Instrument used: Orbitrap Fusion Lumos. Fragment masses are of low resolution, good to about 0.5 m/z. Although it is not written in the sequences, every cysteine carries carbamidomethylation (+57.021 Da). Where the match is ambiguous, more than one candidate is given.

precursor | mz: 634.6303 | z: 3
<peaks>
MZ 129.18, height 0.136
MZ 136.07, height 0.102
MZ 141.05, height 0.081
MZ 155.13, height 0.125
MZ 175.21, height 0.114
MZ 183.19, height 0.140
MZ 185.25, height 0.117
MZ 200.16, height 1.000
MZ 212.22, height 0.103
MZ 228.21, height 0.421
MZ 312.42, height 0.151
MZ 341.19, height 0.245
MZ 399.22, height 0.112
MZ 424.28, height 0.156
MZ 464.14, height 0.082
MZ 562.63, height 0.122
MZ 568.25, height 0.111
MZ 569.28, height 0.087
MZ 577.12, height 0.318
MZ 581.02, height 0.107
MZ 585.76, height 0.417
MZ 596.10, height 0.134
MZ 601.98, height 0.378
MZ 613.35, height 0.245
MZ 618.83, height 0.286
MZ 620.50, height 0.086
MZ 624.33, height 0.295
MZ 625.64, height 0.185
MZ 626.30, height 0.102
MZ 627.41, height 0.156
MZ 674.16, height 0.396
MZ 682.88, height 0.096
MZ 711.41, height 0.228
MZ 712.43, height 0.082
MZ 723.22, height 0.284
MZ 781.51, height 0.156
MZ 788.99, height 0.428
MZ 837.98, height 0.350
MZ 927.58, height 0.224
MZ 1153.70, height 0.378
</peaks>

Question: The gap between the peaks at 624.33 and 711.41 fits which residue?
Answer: The gap comes to 87.08. The residue that fits is serine (S), residue mass 87.03.

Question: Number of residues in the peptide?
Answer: Number of residues: 16.

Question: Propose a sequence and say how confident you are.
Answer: NILVQT[+79.9663]PESESPQSHR
P(correct): 0.99

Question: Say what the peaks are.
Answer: 200.16 a2, 788.99 y14-H3PO4++, 228.21 b2, 1153.70 y10, 601.98 p-H3PO4+++, 837.98 y14++, 577.12 y10++, 624.33 y5, 618.83 y11-H3PO4++, 341.19 b3, 711.41 y6, 927.58 y8, 781.51 y13++, 312.42 y2, 175.21 y1, 399.22 y3, 568.25 b5 or y10-H2O++, 682.88 y12-H3PO4++, 712.43 y6 13C, 464.14 y8++

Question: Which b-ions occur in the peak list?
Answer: b2 and b3.